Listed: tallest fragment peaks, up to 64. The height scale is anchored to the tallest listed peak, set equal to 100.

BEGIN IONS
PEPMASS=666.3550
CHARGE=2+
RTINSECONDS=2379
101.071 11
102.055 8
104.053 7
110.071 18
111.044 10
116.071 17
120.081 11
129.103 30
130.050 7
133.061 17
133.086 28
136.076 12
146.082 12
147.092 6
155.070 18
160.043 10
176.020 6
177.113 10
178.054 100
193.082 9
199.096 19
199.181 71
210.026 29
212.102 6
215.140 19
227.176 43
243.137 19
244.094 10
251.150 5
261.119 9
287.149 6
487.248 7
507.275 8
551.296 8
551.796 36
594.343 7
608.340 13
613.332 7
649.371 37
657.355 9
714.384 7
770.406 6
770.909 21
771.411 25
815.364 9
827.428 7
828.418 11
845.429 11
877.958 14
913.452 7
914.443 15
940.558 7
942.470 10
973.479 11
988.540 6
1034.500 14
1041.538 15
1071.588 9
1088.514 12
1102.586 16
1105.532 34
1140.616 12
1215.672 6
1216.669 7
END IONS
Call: LLAGNEKLTMQN (90%)
PTMs: none
Elemental formula: C56H98N16O19S
Cleavages seen: 4 of 11
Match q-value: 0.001
Protein's organism: Homo sapiens
Peaks accounted for:
101.071	Imm-Q
102.055	Imm-E
104.053	Imm-M
133.061	y1+
199.181	a2+
227.176	b2+
244.094	y2-NH3+
261.119	y2+
657.355	precursor-H2O++
1034.500	y9+
1071.588	b10+
1088.514	y10-NH3+
1105.532	y10+

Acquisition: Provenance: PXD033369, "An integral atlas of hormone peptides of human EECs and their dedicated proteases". Derived from Homo sapiens. Lysates: urea lysis, methanol/chloroform peptide extraction; supernatants acidified. Reduction/alkylation, Oasis HLB SPE. Nano-LC C18 (Poroshell 50 cm), 95 min gradient, Orbitrap Exploris 480 DDA, stepped HCD. Measurement was carried out with no protease digestion. Which instrument? Orbitrap Exploris 480.